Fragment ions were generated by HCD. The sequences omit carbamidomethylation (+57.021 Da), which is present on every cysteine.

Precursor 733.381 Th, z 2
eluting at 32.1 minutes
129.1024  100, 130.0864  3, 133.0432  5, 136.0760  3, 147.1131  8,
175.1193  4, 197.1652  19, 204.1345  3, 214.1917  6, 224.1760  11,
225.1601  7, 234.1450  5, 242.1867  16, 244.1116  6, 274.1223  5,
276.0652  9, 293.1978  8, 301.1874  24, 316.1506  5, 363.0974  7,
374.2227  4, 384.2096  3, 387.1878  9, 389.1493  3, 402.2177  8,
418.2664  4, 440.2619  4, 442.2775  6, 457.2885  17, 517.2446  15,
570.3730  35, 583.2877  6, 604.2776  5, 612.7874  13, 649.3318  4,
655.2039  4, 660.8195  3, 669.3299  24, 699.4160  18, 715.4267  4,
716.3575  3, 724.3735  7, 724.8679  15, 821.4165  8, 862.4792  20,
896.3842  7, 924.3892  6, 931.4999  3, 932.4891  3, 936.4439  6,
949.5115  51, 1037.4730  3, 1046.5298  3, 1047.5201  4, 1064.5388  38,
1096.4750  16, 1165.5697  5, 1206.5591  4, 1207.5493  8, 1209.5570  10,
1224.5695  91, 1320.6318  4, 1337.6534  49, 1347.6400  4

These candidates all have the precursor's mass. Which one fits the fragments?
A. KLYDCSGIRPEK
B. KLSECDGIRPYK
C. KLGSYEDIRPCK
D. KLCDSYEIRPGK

D - KLCDSYEIRPGK.

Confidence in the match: 99%
Fragment assignments:
147.1131  y1
204.1345  y2
301.1874  y3
457.2885  y4
570.3730  y5
699.4160  y6
862.4792  y7
949.5115  y8
1064.5388  y9
1224.5695  y10
612.7874  y10²⁺
1337.6534  y11
669.3299  y11²⁺
242.1867  b2
402.2177  b3
517.2446  b4
604.2776  b5
896.3842  b7
1165.5697  b9
583.2877  b9²⁺
129.1024  y1-H2O
130.0864  y1-NH3
440.2619  y4-NH3
931.4999  y8-H2O
932.4891  y8-NH3
1046.5298  y9-H2O
1047.5201  y9-NH3
1206.5591  y10-H2O
1207.5493  y10-NH3
1320.6318  y11-NH3
660.8195  y11-NH3²⁺
224.1760  b2-H2O
225.1601  b2-NH3
384.2096  b3-H2O
214.1917  a2
374.2227  a3
724.3735  parent-H2O²⁺
724.8679  parent-NH3²⁺
274.1223  int LC
276.0652  int CD
363.0974  int CDS
389.1493  int LCD
133.0432  imm(C(cam))
136.0760  imm(Y)